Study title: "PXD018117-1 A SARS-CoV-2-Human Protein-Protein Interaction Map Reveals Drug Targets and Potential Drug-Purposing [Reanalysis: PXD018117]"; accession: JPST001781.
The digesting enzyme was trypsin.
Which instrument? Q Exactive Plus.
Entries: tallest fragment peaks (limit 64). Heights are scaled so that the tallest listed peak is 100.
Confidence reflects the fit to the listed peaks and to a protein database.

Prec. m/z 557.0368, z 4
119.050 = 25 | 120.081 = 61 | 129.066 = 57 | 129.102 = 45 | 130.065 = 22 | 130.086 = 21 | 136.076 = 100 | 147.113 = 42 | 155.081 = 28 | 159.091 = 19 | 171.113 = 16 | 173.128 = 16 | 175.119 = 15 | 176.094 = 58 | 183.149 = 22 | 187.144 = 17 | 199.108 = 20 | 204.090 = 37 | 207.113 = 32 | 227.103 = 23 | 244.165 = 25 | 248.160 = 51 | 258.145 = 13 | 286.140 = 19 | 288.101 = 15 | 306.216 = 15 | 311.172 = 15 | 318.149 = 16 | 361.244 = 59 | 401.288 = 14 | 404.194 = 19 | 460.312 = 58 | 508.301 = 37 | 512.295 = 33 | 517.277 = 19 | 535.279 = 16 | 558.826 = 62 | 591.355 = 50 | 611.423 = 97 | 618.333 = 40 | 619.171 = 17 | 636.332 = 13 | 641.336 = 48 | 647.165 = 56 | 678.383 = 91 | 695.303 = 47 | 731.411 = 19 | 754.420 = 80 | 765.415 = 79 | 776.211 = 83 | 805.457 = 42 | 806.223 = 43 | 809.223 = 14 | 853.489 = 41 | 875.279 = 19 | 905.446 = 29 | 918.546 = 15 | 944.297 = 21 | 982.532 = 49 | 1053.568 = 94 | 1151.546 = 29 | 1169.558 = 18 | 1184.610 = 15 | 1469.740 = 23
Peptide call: C(cam)HFHLPIYTPEVLTLC(cam)PK
How sure: near certain, 99%
Modifications: carbamidomethylation on C1 and carbamidomethylation on C16
Chemical formula: C103H157N25O26S2
Mass error: +0.4 ppm
Intensity explained: 23%
Backbone bonds with an ion: 9 of 17
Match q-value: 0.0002
Precursor neutral mass: 2224.118 Da
Explained peaks:
147.113  y_1
244.165  y_2
404.194  y_3
517.277  y_4
618.333  y_5
731.411  y_6
695.303  b_5
905.446  b_7
1169.558  b_9
129.102  y_1-18
130.086  y_1-17
1151.546  b_9-18
535.279  int HFHL
120.081  imm(F)
136.076  imm(Y)
Probably mixed in: GAANGLMAEVLESHIR (3+, m/z 556.62): b_2 129.066, y_1 175.119, y_4 512.295, y_5 641.336, y_6 754.420, y_7 853.489, y_8 982.532, y_9 1053.568, y_10 1184.610